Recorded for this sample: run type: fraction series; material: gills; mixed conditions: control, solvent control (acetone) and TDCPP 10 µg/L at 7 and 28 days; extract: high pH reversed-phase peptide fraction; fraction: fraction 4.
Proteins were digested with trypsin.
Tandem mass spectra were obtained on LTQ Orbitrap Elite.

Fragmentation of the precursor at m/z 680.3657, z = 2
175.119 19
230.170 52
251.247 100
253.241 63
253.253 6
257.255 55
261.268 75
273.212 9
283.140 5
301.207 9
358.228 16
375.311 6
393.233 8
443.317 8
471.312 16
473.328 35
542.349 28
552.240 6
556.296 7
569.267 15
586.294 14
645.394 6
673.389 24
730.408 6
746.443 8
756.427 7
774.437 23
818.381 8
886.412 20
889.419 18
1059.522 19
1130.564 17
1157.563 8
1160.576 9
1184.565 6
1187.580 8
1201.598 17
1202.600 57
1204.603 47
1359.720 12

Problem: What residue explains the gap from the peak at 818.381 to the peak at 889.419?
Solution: Subtraction gives 71.038, which matches the residue mass of alanine (A) (71.037).

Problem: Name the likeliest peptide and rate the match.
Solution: (tmt)-AGIAMTPANER [near certain]

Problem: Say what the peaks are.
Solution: y1 (175.12) | y5 (586.29) | y7 (818.38) | y8 (889.42) | y10 (1059.52) | b1 (301.21) | b2 (358.23) | b3 (471.31) | b4 (542.35) | b5 (673.39) | b6 (774.44) | y5-NH3 (569.27) | b6-H2O (756.43) | a1 (273.21) | a3 (443.32) | a5 (645.39) | a6 (746.44) | p (1359.72) | PAN internal (283.14) | tag ion (230.17)

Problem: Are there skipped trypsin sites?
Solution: No, none.